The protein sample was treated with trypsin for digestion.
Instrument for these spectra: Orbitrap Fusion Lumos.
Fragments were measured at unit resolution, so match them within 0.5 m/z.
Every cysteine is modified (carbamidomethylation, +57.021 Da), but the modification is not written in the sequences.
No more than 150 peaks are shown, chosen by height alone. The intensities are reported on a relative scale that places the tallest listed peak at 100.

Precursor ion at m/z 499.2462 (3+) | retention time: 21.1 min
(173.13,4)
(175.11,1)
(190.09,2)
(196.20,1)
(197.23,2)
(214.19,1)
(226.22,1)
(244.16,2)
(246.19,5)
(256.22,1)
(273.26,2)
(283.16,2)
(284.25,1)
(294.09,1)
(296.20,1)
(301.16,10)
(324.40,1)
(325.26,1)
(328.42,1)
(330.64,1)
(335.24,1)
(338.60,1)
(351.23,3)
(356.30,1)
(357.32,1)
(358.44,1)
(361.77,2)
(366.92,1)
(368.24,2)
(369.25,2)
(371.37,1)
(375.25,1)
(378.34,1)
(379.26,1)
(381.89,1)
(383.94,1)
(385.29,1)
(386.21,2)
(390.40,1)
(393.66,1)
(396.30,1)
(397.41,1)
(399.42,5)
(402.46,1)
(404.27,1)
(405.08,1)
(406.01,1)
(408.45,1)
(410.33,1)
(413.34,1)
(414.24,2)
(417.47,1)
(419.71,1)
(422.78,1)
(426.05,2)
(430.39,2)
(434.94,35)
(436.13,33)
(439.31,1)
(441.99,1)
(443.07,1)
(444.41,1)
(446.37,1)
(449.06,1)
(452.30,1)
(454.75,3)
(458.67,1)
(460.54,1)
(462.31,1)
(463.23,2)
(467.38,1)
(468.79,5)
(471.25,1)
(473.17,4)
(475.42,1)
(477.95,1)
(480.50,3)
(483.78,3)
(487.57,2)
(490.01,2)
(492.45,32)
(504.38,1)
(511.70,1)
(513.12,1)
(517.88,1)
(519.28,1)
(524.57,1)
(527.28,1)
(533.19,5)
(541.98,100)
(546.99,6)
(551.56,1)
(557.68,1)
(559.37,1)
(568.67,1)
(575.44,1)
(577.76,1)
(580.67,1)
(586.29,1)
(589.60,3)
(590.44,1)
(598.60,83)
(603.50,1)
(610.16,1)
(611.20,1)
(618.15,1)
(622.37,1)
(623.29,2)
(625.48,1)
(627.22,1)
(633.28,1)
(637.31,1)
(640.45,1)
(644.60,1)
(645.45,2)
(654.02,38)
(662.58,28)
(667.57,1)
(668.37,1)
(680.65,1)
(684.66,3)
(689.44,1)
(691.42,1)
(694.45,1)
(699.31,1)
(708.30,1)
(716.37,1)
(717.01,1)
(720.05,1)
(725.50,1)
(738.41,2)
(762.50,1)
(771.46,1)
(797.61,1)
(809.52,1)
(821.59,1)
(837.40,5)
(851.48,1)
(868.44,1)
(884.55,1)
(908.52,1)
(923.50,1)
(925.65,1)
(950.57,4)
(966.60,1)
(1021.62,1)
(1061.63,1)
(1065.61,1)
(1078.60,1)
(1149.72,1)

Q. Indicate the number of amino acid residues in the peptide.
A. A total of 13 residues.

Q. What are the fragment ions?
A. 246.19 (y2 +AR), 434.94 (y7 2+), 492.45 (y8 2+ +D), 541.98 (y9 2+ +V), 361.77 (y9 3+), 598.60 (y10 2+ +I), 662.58 (y11 2+ +Q), 480.50 (y12 3+ +D), 173.13 (b2 +GD), 301.16 (b3 +Q), 414.24 (b4 +I), 386.21 (a4)

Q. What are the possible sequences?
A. GDQIVDAHREEAR (almost certain)

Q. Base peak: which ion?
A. The peak at m/z 541.98 is y9 2+: the last 9 residues (VDAHREEAR), charge 2+.